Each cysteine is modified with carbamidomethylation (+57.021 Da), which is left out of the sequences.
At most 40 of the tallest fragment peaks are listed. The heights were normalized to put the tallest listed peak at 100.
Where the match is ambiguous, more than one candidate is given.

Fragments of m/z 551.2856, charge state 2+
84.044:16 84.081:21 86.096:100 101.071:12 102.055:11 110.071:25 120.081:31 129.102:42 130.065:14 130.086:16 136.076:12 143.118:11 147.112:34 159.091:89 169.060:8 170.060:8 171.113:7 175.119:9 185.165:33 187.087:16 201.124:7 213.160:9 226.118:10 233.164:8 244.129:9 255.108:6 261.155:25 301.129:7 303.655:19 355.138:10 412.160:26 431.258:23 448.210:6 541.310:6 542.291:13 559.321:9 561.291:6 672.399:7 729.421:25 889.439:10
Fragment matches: 147.112 (y1), 261.155 (y2), 431.258 (y4), 559.321 (y5), 672.399 (y6), 729.421 (y7), 129.102 (y1-H2O), 130.086 (y1-NH3), 244.129 (y2-NH3), 169.060 (b2-H2O), 355.138 (b3-H2O), 412.160 (b4-H2O), 102.055 (a1), 542.291 (precursor-H2O++), 143.118 (internal GL-CO), 171.113 (internal GL), 301.129 (internal GWG), 84.044 (imm E-H2O), 84.081 (imm K-NH3), 86.096 (imm L/I), 101.071 (imm Q), 159.091 (imm W)
Proposed sequence: EGWGLQGLNK (99%)
Modified residues: none
Formula: C49H76N14O15
Error: -4.4 ppm
Share of listed intensity explained: 69%
Source protein: Mitochondrial 2-oxodicarboxylate carrier (SLC25A21, Q9BQT8)
Location: 161-170
Precursor neutral mass: 1100.557 Da
Order not shown by the fragments: E1-W3, G7-L8

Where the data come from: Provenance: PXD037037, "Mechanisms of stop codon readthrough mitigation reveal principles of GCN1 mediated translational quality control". The study's record names Caenorhabditis elegans and Homo sapiens. Protease: trypsin. The fragmentation method was HCD, and the measurements were made on Q Exactive HF.